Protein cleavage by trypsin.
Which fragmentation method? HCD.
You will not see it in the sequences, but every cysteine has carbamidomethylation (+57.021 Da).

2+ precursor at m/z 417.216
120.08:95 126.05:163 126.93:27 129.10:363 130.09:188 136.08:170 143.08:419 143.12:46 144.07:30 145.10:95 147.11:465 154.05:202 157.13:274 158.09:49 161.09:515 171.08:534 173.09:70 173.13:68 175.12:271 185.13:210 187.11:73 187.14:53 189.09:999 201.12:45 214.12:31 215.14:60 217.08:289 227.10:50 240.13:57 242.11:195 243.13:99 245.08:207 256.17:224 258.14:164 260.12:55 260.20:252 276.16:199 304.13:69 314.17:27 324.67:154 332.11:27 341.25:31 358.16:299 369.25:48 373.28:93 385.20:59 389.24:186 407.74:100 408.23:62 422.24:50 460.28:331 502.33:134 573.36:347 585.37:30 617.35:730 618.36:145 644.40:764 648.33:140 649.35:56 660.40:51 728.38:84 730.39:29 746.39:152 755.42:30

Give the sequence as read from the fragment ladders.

The precursor at m/z 417.216 with charge 2+ has a neutral mass of 832.417 Da.

y series from the C-terminal end, starting value H2O + H+ (19.018):
y1 147.11: +128.09 = K
y2 260.20: +113.09 = L/I
y3 373.28: +113.08 = L/I
y4 502.33: +129.05 = E
y5 617.35: +115.02 = D
y6 746.39: +129.04 = E
Subtracting the last y ion from MH+: 87.03 = S

The b series is read from the N-terminus and starts from a proton (1.007):
b2 217.08: +216.07 = a gap that fits D + T, or E + S (order open)
b3 332.11: +115.03 = D

So the match is SEDELLK, and its mass works out to 832.418 Da. The steps do not tell L from I, so the letters chosen there are not shown by the ladders.

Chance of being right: 98%
Fragment assignments: 129.10 [y1-H2O]; 130.09 [y1-NH3]; 147.11 [y1]; 189.09 [a2]; 217.08 [b2]; 260.20 [y2]; 332.11 [b3]; 358.16 [internal-DEL]; 373.28 [y3]; 502.33 [y4]; 617.35 [y5]; 728.38 [y6-H2O]; 746.39 [y6]
Probably mixed in: STALALEK [z=2] - 260.12 [b3]; 276.16 [y2]; 389.24 [y3]; 460.28 [y4]; 573.36 [y5]; 644.40 [y6]